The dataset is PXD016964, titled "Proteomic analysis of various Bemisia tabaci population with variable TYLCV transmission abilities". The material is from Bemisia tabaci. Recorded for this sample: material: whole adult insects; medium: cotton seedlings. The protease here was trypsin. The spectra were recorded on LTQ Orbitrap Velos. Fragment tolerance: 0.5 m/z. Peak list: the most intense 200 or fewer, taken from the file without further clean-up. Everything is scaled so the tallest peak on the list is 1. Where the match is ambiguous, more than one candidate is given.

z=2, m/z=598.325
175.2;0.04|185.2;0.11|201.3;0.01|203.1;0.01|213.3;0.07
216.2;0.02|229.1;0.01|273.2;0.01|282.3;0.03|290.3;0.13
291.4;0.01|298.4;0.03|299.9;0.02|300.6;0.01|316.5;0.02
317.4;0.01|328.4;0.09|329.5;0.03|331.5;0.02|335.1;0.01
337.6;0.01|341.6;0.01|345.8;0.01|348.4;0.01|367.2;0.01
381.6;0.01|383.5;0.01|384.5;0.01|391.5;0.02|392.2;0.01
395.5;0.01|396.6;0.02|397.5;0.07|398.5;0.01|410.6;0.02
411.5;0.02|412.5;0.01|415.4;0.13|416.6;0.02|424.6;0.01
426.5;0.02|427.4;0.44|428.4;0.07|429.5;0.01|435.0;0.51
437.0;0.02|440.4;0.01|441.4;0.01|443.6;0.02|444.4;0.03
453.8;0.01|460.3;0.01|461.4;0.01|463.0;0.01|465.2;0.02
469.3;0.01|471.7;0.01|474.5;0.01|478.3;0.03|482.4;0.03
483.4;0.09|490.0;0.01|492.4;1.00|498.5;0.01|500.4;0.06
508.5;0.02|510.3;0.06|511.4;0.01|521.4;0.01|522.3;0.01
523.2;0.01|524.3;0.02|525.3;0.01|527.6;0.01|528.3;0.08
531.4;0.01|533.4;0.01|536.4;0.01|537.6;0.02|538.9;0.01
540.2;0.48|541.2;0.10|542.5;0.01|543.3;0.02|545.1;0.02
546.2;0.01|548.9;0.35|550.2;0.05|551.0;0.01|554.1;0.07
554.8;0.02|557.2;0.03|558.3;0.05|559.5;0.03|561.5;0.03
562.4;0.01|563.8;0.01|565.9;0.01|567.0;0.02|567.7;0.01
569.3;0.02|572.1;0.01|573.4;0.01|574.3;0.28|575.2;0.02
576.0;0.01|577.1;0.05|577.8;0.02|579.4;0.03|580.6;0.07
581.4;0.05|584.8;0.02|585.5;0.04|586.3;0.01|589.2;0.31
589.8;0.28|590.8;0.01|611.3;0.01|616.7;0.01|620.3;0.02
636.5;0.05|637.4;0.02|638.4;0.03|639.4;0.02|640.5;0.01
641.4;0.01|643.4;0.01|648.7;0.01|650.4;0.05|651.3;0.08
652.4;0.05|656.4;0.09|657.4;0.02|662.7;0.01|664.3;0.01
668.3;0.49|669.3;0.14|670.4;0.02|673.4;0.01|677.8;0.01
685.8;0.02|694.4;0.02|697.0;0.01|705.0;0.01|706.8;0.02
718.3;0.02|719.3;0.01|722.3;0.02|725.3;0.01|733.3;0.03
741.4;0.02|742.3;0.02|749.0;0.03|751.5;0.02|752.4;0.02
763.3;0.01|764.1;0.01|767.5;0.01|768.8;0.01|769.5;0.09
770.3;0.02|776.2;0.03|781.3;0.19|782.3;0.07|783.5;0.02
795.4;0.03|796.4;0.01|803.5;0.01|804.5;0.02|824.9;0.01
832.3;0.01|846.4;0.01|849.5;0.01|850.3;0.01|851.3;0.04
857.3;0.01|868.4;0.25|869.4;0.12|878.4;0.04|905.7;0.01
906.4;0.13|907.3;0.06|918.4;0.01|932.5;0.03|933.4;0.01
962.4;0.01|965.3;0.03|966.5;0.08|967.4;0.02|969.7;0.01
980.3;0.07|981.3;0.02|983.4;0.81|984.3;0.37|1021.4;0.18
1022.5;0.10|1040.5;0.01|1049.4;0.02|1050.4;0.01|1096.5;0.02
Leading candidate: VIDSLQLHDR, high
Mods: none
Elemental formula: C51H86N16O17
Bond coverage: 9 of 9
Peak annotations: y1 175.2, a2 185.2, b2 213.3, y2 290.3, b4 415.4, b4+i 416.6, y3 427.4, y3+i 428.4, y7(2+) 435.0, y8-H2O(2+) 483.4, y8(2+) 492.4, b5-H2O 510.3, b5-H2O+i 511.4, b5 528.3, y4 540.2, y4+i 541.2, y9(2+) 548.9, precursor-H2O(2+) 589.2, b6-H2O 638.4, y5-H2O 650.4, y5-NH3 651.3, b6 656.4, b6+i 657.4, y5 668.3, y5+i 669.3, b7 769.5, b7+i 770.3, y6 781.3, y6+i 782.3, y7 868.4, y7+i 869.4, b8 906.4, b8+i 907.3, y8-NH3 966.5, y8-NH3+i 967.4, y8 983.4, y8+i 984.3, b9 1021.4, b9+i 1022.5, y9 1096.5